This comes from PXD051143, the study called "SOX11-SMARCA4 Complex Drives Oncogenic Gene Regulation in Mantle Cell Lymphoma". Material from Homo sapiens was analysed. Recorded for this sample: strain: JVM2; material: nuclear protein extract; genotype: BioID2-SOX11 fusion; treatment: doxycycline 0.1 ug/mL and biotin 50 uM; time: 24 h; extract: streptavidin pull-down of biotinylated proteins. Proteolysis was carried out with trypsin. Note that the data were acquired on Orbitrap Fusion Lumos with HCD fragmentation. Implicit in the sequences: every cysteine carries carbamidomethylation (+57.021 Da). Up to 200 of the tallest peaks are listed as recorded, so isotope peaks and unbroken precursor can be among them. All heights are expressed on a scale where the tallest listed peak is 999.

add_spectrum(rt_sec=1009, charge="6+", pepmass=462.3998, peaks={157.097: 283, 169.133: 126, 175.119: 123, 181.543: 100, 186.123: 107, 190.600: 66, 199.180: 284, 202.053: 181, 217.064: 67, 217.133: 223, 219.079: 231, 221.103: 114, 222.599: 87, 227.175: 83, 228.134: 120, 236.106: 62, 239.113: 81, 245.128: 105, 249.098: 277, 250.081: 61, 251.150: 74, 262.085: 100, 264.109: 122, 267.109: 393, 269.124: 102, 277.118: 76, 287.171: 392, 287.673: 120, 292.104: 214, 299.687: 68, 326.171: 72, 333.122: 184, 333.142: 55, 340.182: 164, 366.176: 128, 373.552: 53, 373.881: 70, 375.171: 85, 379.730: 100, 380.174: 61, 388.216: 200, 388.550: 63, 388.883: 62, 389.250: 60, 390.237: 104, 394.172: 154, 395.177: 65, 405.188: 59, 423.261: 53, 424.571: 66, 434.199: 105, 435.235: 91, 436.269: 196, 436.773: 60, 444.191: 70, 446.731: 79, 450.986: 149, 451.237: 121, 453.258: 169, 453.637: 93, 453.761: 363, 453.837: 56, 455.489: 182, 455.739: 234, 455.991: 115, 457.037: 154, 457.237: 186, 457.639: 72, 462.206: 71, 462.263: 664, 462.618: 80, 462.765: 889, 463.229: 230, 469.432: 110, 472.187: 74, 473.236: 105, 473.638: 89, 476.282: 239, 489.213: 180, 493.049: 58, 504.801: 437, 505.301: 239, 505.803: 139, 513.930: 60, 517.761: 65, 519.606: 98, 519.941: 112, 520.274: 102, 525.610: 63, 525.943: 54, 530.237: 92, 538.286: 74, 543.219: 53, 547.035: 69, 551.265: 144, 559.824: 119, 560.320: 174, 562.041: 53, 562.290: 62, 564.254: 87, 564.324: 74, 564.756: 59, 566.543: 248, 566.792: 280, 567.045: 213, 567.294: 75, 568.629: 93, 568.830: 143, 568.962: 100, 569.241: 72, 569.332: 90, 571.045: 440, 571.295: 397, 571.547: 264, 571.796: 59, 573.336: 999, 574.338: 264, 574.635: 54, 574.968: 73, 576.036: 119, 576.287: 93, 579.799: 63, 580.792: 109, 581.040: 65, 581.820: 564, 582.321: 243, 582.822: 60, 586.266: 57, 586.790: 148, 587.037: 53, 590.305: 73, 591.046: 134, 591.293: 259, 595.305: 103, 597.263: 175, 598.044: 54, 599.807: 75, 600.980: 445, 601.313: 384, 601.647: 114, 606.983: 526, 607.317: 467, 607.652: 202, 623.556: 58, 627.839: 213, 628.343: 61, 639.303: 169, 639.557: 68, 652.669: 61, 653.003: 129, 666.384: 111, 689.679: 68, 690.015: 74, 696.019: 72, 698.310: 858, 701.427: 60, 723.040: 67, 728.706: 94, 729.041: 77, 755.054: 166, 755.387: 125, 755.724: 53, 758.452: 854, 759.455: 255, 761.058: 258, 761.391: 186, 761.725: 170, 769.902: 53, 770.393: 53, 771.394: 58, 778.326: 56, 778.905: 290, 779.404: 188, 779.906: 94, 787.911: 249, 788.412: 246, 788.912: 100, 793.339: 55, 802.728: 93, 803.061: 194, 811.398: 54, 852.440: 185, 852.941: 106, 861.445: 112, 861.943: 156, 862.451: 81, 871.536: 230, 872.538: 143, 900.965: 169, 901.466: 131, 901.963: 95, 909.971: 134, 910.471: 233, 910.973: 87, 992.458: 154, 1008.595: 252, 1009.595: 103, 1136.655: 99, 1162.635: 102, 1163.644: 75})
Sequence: GVAM[Oxidation]NPVEHPFGGGNH[Oxidation]QHIGKPSTIR
Probability: 70%
Also possible: none of these (prob. 30%)
Annotated peaks:
* 175.119 = y1+ +R
* 389.250 = y3+ +TI
* 476.282 = y4+ +S
* 573.336 = y5+ +P
* 287.171 = y5++
* 701.427 = y6+ +K
* 758.452 = y7+ +G
* 379.730 = y7++
* 871.536 = y8+ +I
* 436.269 = y8++
* 1008.595 = y9+ +H
* 504.801 = y9++
* 1136.655 = y10+ +Q
* 568.830 = y10++
* 787.911 = y15++
* 525.610 = y15+++
* 861.445 = y16++ +F
* 574.635 = y16+++
* 909.971 = y17++ +P
* 606.983 = y17+++
* 652.669 = y18+++ +H
* 728.706 = y20+++ +VE
* 761.058 = y21+++ +P
* 157.097 = b2+ +GV
* 228.134 = b3+ +A
* 375.171 = b4+ +M[Oxidation]
* 489.213 = b5+ +N
* 586.266 = b6+ +P
* 186.123 = y3-H2O++
* 559.824 = y10-H2O++
* 560.320 = y10-NH3++
* 778.905 = y15-H2O++
* 852.440 = y16-H2O++
* 900.965 = y17-H2O++
* 472.187 = b5-NH3+
* 569.241 = b6-NH3+
* 326.171 = internal PVE
* 333.122 = internal AM[Oxidation]N
* 366.176 = internal VEH
* 463.229 = internal PVEH
* 530.237 = internal PFGGGN
* 287.673 = y5++ M+1
* 436.773 = y8++ M+1
* 505.301 = y9++ M+1
* 505.803 = y9++ M+2
* 525.943 = y15+++ M+1
* 569.332 = y10++ M+1
* 574.338 = y5+ M+1
* 574.968 = y16+++ M+1
* 607.317 = y17+++ M+1
* 607.652 = y17+++ M+2
* 653.003 = y18+++ M+1
* 729.041 = y20+++ M+1
* 759.455 = y7+ M+1
* 761.391 = y21+++ M+1
* 761.725 = y21+++ M+2
* 779.404 = y15-H2O++ M+1
* 779.906 = y15-H2O++ M+2
* 788.412 = y15++ M+1
* 788.912 = y15++ M+2
* 852.941 = y16-H2O++ M+1
* 861.943 = y16++ M+1
* 862.451 = y16++ M+2
* 872.538 = y8+ M+1
* 901.466 = y17-H2O++ M+1
* 901.963 = y17-H2O++ M+2
* 910.471 = y17++ M+1
* 910.973 = y17++ M+2
* 1009.595 = y9+ M+1